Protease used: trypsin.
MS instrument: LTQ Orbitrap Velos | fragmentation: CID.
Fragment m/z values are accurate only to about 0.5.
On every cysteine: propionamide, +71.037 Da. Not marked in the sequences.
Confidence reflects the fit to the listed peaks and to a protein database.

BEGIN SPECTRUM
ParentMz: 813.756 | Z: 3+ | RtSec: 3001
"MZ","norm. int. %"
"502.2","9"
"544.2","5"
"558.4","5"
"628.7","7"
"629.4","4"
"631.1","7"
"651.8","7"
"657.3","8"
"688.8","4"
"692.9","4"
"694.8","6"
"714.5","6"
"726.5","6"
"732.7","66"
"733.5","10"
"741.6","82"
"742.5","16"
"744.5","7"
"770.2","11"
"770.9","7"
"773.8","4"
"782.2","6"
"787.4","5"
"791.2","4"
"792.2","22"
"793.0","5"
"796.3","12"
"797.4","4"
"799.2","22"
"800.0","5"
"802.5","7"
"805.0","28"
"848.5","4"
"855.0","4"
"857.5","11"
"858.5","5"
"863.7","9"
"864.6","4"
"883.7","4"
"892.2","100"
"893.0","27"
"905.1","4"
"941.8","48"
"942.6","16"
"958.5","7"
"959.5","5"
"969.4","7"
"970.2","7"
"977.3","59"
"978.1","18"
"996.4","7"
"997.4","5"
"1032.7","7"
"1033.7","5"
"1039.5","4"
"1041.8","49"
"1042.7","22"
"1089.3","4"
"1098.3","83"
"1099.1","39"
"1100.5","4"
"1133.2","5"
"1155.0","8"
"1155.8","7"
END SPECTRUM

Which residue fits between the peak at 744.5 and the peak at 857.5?
Observed difference: 113.0. Matching residue: leucine or isoleucine (L/I). Residue mass: 113.1.

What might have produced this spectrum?
MILEAVGEDPKRQDLLETPER [0.99]

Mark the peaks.
502.2: y4
744.5: y6
857.5: y7
1100.5: y9
692.9: y11++
741.6: y12++
799.2: y13++
863.7: y14++
892.2: y15++
941.8: y16++
977.3: y17++
1041.8: y18++
1098.3: y19++
732.7: y19+++
1155.0: y20++
770.2: y20+++
558.4: b5
657.3: b6
714.5: b7
958.5: b9
792.2: b14++
848.5: b15++
905.1: b16++
1133.2: b20++
858.5: y7 iso1
959.5: b9 iso1